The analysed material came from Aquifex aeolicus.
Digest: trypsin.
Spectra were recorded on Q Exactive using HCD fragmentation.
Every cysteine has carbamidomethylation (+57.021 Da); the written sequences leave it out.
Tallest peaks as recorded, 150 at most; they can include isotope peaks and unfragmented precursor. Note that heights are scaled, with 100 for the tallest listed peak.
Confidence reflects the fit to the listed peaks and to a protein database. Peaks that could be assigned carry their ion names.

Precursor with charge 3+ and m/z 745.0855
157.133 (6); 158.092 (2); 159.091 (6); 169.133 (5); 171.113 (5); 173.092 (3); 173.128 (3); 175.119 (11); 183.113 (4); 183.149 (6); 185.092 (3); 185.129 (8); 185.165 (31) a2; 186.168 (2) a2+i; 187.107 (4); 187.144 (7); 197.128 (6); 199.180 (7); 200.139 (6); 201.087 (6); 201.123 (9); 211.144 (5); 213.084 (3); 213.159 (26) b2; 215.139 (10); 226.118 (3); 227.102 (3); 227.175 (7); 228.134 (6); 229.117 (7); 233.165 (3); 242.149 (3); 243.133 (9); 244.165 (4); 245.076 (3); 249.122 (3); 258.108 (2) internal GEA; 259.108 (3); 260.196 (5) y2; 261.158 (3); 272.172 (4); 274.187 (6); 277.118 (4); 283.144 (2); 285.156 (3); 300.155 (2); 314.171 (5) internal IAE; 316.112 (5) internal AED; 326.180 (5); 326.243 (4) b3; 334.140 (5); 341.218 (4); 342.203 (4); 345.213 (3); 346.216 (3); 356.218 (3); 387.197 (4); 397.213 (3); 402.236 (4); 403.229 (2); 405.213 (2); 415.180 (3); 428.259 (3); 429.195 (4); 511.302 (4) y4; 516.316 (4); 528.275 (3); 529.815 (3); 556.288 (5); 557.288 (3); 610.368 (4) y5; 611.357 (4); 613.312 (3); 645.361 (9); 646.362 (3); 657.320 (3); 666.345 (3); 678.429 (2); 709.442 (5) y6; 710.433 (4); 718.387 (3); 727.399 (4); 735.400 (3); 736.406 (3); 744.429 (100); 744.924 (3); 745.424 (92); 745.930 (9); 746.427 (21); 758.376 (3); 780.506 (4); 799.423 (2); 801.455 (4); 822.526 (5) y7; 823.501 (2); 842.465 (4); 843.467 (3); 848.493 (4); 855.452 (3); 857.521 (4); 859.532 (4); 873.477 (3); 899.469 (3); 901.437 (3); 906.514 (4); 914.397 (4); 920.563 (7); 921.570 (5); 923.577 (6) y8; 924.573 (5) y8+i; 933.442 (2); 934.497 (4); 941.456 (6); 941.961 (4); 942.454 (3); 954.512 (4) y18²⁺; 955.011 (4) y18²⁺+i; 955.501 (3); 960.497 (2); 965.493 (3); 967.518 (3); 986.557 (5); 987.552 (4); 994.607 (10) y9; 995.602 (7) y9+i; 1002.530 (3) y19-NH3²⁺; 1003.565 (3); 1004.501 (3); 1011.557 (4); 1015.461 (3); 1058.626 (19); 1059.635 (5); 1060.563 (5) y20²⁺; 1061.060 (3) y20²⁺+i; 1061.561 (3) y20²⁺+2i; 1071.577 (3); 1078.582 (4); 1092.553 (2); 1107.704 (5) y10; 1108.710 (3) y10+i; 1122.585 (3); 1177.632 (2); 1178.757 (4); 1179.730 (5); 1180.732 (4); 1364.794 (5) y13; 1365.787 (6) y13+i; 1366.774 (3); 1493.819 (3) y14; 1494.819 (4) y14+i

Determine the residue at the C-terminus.
K = lysine.

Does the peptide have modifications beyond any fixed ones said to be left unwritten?
No reportable modification.

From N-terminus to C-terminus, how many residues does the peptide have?
21 residues in total.

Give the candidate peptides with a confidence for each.
LVIAEDVEGEALATLVVNHIK (prob. 0.99)

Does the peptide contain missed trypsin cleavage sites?
No, none.